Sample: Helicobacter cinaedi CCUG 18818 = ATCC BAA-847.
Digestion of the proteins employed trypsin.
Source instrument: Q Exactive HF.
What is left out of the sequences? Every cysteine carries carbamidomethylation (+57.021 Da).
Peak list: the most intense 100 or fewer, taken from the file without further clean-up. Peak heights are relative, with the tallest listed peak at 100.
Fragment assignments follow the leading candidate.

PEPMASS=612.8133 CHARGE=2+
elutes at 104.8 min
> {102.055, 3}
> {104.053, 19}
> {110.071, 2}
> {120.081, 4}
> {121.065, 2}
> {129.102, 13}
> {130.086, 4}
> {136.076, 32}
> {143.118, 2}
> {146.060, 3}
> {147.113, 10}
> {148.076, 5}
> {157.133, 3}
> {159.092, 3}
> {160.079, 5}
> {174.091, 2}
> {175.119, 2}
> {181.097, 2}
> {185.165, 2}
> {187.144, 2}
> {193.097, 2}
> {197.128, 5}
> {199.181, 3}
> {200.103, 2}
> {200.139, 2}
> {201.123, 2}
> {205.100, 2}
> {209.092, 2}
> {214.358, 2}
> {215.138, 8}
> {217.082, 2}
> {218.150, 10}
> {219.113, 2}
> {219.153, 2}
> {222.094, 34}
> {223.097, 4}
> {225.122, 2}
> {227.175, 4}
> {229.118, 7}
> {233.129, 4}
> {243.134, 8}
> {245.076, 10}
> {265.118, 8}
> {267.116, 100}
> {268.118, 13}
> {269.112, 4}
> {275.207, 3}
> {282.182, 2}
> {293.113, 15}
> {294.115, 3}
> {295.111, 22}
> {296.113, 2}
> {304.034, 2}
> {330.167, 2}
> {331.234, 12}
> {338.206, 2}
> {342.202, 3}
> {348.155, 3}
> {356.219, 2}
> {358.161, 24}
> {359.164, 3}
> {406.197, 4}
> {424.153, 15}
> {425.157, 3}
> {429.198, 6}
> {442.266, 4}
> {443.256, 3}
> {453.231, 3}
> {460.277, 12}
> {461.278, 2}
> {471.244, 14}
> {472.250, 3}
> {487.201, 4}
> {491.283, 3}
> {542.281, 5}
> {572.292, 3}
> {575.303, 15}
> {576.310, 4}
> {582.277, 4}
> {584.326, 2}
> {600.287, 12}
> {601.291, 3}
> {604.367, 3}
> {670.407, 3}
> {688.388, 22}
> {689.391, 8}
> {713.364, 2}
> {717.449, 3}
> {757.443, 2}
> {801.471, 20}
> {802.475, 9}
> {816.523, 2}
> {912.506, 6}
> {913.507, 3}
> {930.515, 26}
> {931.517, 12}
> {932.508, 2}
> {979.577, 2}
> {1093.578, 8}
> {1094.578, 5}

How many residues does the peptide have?
Its length is 10 residues.

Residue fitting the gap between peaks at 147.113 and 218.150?
Spacing 71.037 -> alanine (A), residue mass 71.037.

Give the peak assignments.
147.113 [y1] | 218.150 [y2] | 331.234 [y3] | 460.277 [y4] | 575.303 [y5] | 688.388 [y6] | 801.471 [y7] | 930.515 [y8] | 1093.578 [y9] | 295.111 [b2] | 424.153 [b3] | 129.102 [y1-H2O] | 130.086 [y1-NH3] | 200.139 [y2-H2O] | 201.123 [y2-NH3] | 442.266 [y4-H2O] | 912.506 [y8-H2O] | 267.116 [a2] | 199.181 [int. II-CO] | 215.138 [int. EI-CO] | 217.082 [int. DE-CO] | 225.122 [int. EI-H2O] | 227.175 [int. II] | 229.118 [int. ID] | 243.134 [int. EI] | 245.076 [int. DE] | 265.118 [int. YE-CO] | 293.113 [int. YE] | 338.206 [int. EII-H2O] | 342.202 [int. IID] | 356.219 [int. EII] | 358.161 [int. IDE] | 406.197 [int. YEI] | 429.198 [int. DELA] | 471.244 [int. EIID] | 102.055 [immonium E] | 104.053 [immonium M] | 136.076 [immonium Y] | 219.153 [y2 isotope] | 268.118 [a2 isotope] | 294.115 [int. YE isotope] | 296.113 [b2 isotope] | 359.164 [int. IDE isotope] | 425.157 [b3 isotope] | 461.278 [y4 isotope] | 472.250 [int. EIID isotope] | 576.310 [y5 isotope] | 689.391 [y6 isotope] | 802.475 [y7 isotope] | 913.507 [y8-H2O isotope] | 931.517 [y8 isotope] | 1094.578 [y9 isotope]

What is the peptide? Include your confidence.
1) MYEIIDELAK	99%

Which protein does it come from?
Cpp29 (cpp29, A0AAI8QHB6), residues 37 to 46.

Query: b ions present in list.
b2 and b3.

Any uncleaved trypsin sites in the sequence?
Zero missed sites.